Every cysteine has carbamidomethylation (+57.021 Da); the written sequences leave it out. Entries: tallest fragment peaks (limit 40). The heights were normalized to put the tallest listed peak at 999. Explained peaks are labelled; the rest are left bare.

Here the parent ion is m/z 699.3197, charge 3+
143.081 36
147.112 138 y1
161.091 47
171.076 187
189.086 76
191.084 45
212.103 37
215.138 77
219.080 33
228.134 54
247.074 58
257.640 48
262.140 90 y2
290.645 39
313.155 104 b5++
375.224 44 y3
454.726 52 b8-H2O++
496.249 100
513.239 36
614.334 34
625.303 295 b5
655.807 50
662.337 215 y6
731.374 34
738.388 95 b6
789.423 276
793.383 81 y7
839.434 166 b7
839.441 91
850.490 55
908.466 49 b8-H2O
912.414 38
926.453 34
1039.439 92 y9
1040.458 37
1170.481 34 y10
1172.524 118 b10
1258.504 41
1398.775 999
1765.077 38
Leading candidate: REPNQLTSMDMMSAELDK
Confidence: secure, 99%
PTMs: none; Formula: C84H142N24O32S3; Calculated monoisotopic mass: 2094.9384 Da; Precursor mass error: -0.5 ppm; Share of listed intensity explained: 38%; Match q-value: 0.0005; Protein: Mediator of RNA polymerase II transcription subunit 1.1 (sop-3, Q9N4G4); Residues: 592-609; Order not fixed by the main ion series: R1-Q5, S13-E15

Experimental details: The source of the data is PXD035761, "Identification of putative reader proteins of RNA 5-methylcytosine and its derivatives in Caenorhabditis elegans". Organism of origin: Caenorhabditis elegans. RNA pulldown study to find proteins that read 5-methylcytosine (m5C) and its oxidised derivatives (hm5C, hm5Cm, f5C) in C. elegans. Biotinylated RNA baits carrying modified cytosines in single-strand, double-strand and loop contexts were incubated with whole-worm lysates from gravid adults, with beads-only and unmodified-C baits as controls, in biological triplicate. Sample conditions: material: whole worm lysate, RNA bait pulldown; time: gravid adult; medium: NGM plates with E. coli HB101. The proteins were cleaved with trypsin. MS/MS acquired on Q Exactive. Fragments with a clear isotope pattern were recalculated as singly charged ions.